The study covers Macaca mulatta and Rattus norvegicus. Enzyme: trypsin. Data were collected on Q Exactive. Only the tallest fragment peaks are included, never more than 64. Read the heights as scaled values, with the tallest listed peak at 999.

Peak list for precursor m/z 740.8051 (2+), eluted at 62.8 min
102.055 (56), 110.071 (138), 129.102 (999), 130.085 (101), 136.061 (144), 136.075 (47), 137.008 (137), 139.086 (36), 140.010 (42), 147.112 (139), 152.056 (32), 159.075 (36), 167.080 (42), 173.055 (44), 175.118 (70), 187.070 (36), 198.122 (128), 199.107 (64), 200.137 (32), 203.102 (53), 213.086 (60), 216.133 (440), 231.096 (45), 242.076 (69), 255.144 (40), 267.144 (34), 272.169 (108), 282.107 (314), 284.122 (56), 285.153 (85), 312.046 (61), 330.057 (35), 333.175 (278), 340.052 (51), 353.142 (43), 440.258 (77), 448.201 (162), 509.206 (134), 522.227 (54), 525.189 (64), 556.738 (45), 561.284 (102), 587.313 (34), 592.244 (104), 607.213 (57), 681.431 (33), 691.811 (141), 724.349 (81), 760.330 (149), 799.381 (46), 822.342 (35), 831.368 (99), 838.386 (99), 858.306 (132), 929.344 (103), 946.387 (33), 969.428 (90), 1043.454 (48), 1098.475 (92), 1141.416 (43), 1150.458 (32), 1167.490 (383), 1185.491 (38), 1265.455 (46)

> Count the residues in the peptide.
12 residues in total.

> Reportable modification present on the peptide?
Yes: phosphorylation on S3.

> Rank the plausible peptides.
SKS[+79.9663]EMNYIDGEK
Chance of being right: 0.98

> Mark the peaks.
129.102 [y1-18], 216.133 [b2], 1167.490 [y10-98], 333.175 [y3], 448.201 [y4], 691.811 [prec-98(2+)], 147.112 [y1], 198.122 [b2-18], 561.284 [y5], 130.085 [y1-17], 838.386 [y7], 1098.475 [y9], 969.428 [y8], 285.153 [b3-98], 724.349 [y6], 199.107 [b2-17], 102.055 [imm. E], 136.075 [imm. Y], 1265.455 [y10], 822.342 [b7-98]

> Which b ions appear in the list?
b2.

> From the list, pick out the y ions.
y1, y3, y4, y5, y6, y7, y8, y9 and y10.

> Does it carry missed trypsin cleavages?
Missed cleavage count: 1; located after K2.

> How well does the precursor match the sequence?
With a calculated m/z of 740.8049, the error comes to +0.3 ppm.